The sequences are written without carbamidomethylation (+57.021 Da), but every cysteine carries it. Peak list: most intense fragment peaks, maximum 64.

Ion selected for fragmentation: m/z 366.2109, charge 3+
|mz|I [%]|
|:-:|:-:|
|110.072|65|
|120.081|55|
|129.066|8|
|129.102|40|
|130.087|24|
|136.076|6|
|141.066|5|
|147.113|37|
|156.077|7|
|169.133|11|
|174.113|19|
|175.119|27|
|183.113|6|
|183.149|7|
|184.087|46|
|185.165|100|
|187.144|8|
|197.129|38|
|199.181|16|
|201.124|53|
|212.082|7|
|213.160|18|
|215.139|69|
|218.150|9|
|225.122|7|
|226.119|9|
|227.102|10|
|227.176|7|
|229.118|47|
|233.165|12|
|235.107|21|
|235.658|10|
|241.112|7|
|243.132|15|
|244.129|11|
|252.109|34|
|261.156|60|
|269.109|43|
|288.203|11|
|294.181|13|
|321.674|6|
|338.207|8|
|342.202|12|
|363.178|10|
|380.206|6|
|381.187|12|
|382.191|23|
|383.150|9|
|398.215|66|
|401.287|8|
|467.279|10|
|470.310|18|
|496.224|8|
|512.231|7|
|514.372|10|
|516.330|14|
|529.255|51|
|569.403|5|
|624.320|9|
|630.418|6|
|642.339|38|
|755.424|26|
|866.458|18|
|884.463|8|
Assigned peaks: 110.072 imm. H; 129.102 y1-H2O; 130.087 y1-NH3; 147.113 y1; 185.165 a2; 199.181 int LL-CO; 201.124 int VE-CO; 213.160 b2; 215.139 int EL-CO; 225.122 int EL-H2O; 227.176 int LL; 229.118 int VE; 243.132 int EL; 244.129 y2-NH3; 252.109 int HN; 261.156 y2; 321.674 y5(2+); 342.202 b3; 380.206 y3-H2O; 381.187 y3-NH3; 382.191 int LMH; 383.150 int MHN; 398.215 y3; 512.231 y4-NH3; 529.255 y4; 642.339 y5; 755.424 y6; 866.458 y7-H2O; 884.463 y7
ID: LVELLMHNK, probability 99%
Mods: none
Monoisotopic mass: 1095.6111 Da
Mass error: -0.2 ppm
Share of listed intensity explained: 64%
Backbone bonds with an ion: 7 of 8
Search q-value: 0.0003
Measured neutral mass: 1095.611 Da

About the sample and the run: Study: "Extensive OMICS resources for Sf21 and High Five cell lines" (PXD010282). The study covers Spodoptera frugiperda and Trichoplusia ni. Conditions of this sample: strain: Sf21; material: cells; extract: tryptic peptides, high pH reversed-phase prefractionated; method: MaxQuant Andromeda peak list, HCD FTMS. Cleaved with trypsin. Note that fragments of known charge are reported as if singly charged.